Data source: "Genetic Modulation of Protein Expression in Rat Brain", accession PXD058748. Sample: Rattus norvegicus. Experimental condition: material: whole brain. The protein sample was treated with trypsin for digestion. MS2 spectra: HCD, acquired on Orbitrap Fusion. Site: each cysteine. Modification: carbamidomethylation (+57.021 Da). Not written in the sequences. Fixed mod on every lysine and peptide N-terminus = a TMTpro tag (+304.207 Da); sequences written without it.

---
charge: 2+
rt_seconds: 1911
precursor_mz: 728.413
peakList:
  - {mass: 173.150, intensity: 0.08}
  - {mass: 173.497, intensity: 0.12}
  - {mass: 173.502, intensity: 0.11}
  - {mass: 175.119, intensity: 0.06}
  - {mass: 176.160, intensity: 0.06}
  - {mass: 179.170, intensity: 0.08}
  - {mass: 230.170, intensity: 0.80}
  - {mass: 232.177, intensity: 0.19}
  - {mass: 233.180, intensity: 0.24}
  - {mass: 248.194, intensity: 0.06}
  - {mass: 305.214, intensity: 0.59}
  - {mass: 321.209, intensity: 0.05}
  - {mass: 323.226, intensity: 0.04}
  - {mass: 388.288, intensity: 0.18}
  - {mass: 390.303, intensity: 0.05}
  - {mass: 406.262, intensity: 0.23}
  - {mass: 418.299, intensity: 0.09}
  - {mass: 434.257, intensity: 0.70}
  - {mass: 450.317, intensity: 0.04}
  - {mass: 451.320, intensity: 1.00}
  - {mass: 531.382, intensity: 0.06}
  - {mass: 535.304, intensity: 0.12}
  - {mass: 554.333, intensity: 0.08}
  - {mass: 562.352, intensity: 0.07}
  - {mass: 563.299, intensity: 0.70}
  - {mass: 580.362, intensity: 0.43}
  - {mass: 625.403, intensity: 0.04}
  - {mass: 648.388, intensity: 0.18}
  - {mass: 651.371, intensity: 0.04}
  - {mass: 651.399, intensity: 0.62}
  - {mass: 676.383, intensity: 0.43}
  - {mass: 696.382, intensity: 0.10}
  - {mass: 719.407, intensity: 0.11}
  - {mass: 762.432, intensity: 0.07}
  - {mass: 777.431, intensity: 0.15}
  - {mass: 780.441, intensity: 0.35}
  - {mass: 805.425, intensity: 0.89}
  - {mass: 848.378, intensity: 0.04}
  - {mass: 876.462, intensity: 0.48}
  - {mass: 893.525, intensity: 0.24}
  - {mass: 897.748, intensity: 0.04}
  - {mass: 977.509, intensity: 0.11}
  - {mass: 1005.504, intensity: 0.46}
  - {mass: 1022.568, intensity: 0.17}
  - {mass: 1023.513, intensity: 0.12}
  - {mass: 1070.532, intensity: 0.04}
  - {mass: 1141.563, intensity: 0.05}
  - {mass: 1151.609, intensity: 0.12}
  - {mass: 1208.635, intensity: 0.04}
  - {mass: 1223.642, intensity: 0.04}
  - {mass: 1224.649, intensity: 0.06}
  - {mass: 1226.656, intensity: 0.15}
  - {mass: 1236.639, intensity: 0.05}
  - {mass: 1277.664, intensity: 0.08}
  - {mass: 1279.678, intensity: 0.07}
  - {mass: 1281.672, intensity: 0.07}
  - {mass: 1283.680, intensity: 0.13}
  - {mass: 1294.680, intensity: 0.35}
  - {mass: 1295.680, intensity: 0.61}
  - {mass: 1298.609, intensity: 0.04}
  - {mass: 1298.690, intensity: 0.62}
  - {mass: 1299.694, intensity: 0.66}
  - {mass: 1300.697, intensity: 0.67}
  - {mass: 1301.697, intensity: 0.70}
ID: EELEAEK
Probability correct: 99%
Alternative assignments: nothing close
Theoretical neutral mass: 1454.8114 Da
Intensity explained: 53%
Protein's organism: Rattus norvegicus
Measured neutral mass: 1454.811 Da
Residues whose order the peaks leave open: none
Fragment ions: 451.320 [y1]; 805.425 [b4]; 434.257 [b1]; 563.299 [b2]; 651.399 [y3]; 305.214 [intact tag]; 876.462 [b5]; 1005.504 [b6]; 676.383 [b3]; 580.362 [y2]; 780.441 [y4]; 893.525 [y5]; 406.262 [a1]; 648.388 [a3]; 1022.568 [y6]; 777.431 [a4]; 535.304 [a2]; 977.509 [a6]; 719.407 [prec-H2O^2]; 562.352 [y2-H2O]; 762.432 [y4-H2O]